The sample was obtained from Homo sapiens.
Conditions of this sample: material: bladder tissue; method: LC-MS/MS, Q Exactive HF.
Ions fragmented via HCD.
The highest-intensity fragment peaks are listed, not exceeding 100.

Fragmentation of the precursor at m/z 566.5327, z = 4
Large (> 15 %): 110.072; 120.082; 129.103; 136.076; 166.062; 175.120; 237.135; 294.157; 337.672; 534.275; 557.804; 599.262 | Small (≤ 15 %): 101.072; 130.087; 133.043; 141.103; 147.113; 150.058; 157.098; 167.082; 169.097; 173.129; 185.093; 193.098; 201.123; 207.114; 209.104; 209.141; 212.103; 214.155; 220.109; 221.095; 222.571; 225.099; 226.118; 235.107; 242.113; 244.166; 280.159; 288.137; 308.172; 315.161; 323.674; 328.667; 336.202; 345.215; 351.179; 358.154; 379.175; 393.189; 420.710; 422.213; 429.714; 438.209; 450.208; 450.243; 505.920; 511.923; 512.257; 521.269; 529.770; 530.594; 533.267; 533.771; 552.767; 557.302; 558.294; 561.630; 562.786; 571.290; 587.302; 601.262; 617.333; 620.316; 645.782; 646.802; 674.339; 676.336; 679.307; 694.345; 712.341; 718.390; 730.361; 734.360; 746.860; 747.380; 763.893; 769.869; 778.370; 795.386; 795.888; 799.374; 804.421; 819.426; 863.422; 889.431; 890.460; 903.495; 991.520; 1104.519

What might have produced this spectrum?
VHVNHSPSISTPAHSIPGSHAM
Chance of being right: 0.99

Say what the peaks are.
mz,ion
110.072,imm(H)
141.103,PA-CO internal
150.058,y1
157.098,SP-CO internal
167.082,SP-H2O internal
169.097,PA internal
173.129,SI-CO internal
185.093,SP internal
201.123,SI internal
209.104,AH internal
209.141,a2
221.095,y2
225.099,HS internal
237.135,b2
242.113,PGS internal
294.157,b5^2
328.667,b6-H2O^2
336.202,b3
337.672,b6^2
351.179,HVN internal
358.154,y3
379.175,PGSH internal
393.189,PAHS internal
420.710,b8-H2O^2
429.714,b8^2
438.209,VNHS internal
450.208,PGSHA internal
450.243,b4
521.269,b10-NH3^2
529.770,b10^2
530.594,y16^3
552.767,y11^2
571.290,b11-H2O^2
587.302,b5
599.262,y6
620.316,b12-NH3^2
646.802,y13^2
674.339,b6
676.336,y20^3
694.345,y7-H2O
712.341,y7
746.860,y15^2
795.386,y16^2
795.888,y16^2 iso1
799.374,y8
1104.519,y11

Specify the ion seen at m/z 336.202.
The annotation at m/z 336.202 is b3, which stands for the first 3 residues (VHV), charge 1+.

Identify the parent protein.
Calcium-activated chloride channel regulator 2 (CLCA2, Q9UQC9), residues 689 to 710.